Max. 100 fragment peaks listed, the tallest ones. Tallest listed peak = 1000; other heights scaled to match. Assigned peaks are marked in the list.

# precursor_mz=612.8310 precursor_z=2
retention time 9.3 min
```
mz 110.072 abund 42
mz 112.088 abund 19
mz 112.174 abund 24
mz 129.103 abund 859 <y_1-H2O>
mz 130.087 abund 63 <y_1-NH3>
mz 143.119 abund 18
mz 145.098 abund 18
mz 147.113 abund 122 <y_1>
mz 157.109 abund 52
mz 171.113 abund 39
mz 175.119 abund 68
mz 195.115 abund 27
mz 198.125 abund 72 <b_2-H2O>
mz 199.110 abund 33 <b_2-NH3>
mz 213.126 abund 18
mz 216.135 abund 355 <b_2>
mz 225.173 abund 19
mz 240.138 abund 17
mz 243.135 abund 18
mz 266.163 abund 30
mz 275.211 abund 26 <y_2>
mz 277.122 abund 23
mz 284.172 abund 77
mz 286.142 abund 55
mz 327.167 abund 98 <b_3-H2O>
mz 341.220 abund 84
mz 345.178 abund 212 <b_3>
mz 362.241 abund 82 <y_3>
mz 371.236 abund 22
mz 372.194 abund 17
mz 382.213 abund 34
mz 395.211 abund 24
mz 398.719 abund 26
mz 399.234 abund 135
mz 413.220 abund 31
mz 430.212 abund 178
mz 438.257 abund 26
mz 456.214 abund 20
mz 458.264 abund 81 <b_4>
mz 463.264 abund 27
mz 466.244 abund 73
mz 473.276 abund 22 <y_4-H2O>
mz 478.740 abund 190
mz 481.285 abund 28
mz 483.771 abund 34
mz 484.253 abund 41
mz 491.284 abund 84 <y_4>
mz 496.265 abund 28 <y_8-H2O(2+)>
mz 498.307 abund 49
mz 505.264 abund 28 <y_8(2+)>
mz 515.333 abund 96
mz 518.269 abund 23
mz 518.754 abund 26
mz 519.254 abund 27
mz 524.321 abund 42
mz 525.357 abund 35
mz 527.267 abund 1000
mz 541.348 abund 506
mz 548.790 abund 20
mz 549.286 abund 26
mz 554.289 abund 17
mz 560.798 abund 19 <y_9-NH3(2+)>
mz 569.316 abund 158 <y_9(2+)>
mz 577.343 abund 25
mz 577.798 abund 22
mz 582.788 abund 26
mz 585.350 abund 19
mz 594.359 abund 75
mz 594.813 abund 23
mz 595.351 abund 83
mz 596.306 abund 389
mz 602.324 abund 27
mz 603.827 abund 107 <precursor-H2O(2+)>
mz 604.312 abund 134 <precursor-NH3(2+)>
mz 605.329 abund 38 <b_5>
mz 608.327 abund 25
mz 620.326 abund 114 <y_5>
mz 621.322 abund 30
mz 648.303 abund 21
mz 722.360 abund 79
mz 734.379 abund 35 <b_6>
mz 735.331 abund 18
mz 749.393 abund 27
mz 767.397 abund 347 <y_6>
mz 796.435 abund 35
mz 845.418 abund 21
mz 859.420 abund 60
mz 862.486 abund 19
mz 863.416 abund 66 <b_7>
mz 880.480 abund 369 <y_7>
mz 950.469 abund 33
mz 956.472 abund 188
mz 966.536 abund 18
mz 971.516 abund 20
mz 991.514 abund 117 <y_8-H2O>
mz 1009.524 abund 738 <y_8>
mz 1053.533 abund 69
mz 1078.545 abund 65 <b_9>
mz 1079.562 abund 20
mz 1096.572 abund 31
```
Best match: SKELFEESKK
Probability: 99%
Explained intensity: 48%
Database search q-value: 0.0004
Precursor neutral mass: 1223.647 Da
Likely co-fragmented peptide: ATPPHNTGFQR [z=2] - 175.119 is y_1, 722.360 is y_6, 859.420 is y_7, 956.472 is y_8, 1053.533 is y_9

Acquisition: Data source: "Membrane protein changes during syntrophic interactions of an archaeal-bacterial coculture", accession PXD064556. Organisms in this study: Nitratidesulfovibrio vulgaris str. Hildenborough and Methanococcus maripaludis S2. The digest was prepared with trypsin. Data were collected with HCD fragmentation on Orbitrap Exploris 480.